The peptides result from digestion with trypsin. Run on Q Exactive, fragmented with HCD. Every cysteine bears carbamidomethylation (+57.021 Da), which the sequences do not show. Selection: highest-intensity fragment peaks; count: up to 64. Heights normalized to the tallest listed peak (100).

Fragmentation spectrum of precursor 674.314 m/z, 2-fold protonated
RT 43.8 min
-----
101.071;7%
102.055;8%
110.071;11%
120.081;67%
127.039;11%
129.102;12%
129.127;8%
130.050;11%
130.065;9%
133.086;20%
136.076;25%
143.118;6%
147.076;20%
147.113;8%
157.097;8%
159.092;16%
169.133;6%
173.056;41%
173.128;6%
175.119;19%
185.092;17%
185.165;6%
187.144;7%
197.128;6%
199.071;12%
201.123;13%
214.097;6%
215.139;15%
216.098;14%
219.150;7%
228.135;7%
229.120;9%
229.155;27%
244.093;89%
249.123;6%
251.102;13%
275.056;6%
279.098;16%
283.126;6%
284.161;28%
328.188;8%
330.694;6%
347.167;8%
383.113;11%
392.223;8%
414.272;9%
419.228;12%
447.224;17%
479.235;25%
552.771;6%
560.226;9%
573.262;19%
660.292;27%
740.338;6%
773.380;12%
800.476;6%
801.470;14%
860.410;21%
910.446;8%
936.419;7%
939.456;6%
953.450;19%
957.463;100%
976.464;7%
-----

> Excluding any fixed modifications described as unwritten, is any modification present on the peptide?
No, none.

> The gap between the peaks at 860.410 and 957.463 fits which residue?
Observed difference: 97.053. Matching residue: proline (P). Residue mass: 97.053.

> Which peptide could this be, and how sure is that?
* DGAFPSISPEGDR, firm

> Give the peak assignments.
175.119 [y1], 347.167 [y3], 573.262 [y5], 660.292 [y6], 773.380 [y7], 860.410 [y8], 957.463 [y9], 479.235 [y9^2], 552.771 [y10^2], 173.056 [b2], 244.093 [b3], 939.456 [y9-H2O], 216.098 [a3], 157.097 [int PS-CO], 173.128 [int SI-CO], 185.092 [int PS], 201.123 [int SI], 102.055 [Imm-E], 120.081 [Imm-F]

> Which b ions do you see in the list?
b2 and b3.

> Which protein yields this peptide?
(thale cress) hypothetical protein (At1g21670, A0A178WNC1, Arabidopsis thaliana), residues 399 to 411.